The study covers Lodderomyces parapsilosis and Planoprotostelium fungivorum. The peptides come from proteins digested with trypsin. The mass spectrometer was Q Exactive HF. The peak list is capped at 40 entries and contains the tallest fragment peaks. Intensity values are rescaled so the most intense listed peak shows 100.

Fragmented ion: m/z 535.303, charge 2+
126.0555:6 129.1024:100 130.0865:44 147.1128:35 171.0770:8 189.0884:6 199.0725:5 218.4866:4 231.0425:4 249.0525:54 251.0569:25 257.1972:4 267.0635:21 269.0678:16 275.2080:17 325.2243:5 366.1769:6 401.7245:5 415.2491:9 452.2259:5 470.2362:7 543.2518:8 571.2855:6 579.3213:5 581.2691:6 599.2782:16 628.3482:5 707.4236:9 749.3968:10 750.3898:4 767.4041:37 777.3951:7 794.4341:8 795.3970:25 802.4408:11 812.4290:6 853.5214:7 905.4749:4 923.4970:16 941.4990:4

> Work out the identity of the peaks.
| m/z | ion |
|---|---|
| 147.1128 | y1 +K |
| 275.2080 | y2 +K |
| 853.5214 | y7 |
| 470.2362 | b4 |
| 599.2782 | b5 +E |
| 795.3970 | b7 +PV |
| 923.4970 | b8 +K |
| 129.1024 | y1-18 |
| 130.0865 | y1-17 |
| 257.1972 | y2-18 |
| 199.0725 | b2-18 |
| 452.2259 | b4-18 |
| 581.2691 | b5-18 |
| 777.3951 | b7-18 |
| 189.0884 | a2 |
| 571.2855 | a5 |
| 767.4041 | a7 |
| 325.2243 | internal-PVK |
| 579.3213 | internal-PREPV |
| 707.4236 | internal-PREPVK |

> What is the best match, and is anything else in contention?
ESPREPVKK
ID confidence: confident
Could also be: none close

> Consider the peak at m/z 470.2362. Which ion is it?
The peak at m/z 470.2362 belongs to b4, i.e. the first 4 residues (ESPR), charge 1+.